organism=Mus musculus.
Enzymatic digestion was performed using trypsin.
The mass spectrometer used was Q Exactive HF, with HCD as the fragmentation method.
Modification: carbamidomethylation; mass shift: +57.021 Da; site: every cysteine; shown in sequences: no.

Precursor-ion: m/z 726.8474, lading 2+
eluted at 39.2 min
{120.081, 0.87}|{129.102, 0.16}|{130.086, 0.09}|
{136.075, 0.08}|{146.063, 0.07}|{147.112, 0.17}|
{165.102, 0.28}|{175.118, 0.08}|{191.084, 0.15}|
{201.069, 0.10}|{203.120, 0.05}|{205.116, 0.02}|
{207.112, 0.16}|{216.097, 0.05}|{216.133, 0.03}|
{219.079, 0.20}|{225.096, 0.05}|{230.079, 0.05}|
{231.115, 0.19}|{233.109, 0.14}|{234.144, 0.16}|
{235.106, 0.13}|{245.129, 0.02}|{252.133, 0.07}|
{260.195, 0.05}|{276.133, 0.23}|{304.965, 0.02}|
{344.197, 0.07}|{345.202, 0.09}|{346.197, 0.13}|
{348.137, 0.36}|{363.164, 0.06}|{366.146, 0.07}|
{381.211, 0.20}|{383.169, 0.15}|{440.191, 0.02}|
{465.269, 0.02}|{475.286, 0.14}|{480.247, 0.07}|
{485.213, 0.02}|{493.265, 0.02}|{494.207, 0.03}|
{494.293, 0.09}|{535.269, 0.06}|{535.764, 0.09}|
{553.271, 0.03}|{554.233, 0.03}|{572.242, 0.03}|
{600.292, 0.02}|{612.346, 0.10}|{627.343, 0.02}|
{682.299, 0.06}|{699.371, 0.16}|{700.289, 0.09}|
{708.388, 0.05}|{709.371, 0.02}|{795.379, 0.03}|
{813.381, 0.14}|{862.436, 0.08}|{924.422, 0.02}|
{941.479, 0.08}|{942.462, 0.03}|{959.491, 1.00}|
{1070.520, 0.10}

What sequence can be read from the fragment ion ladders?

A precursor at m/z 726.8474 with charge 2+ means a neutral mass of 1451.680 Da.

Beginning at water plus a proton (19.018), read the y ions from the C-terminus:
y1 147.112: +128.094 = K
y2 260.195: +113.083 = L/I
y4 475.286: +215.091 = a gap that could be N + T, or Q + S
y5 612.346: +137.060 = H
y6 699.371: +87.025 = S
y7 862.436: +163.065 = Y
y8 959.491: +97.055 = P
Last y -> MH+ (whole peptide): 493.20 = a gap that this step does not resolve

Series: b; read from: N-terminus; start: a proton (1.007):
b2 219.079: +218.072 = a gap that could be A + M(+15.99), or M + S
b3 366.146: +147.067 = F
b4 494.207: +128.061 = Q

Reading, N- to C-terminus: (218.072 Da)FQPYSH(215.091 Da)LK (unresolved stretches are given as masses). L = Leu or Ile.

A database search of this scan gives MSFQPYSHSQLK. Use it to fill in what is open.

218.072: MS, 218.073 by calculation
215.091: SQ, 215.091 by calculation
Calculated mass 1451.687 Da; observed 1451.680 Da.

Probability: 0.99
Peak assignments:
ion	m/z
y1	147.112
y2	260.195
y4	475.286
y5	612.346
y6	699.371
y7	862.436
y8	959.491
y8++	480.247
b2	219.079
b3	366.146
b4	494.207
y1-H2O	129.102
y1-NH3	130.086
y8-H2O	941.479
y8-NH3	942.462
y9-NH3	1070.520
y9-H2O++	535.269
y9-NH3++	535.764
b2-H2O	201.069
b3-H2O	348.137
a2	191.084
int. SF-CO	207.112
int. SQ	216.097
int. SH	225.096
int. SF	235.106
int. FQ	276.133
int. SFQ	363.164
int. PYSH	485.213
int. PYSHS	572.242
immonium F	120.081
immonium Y	136.075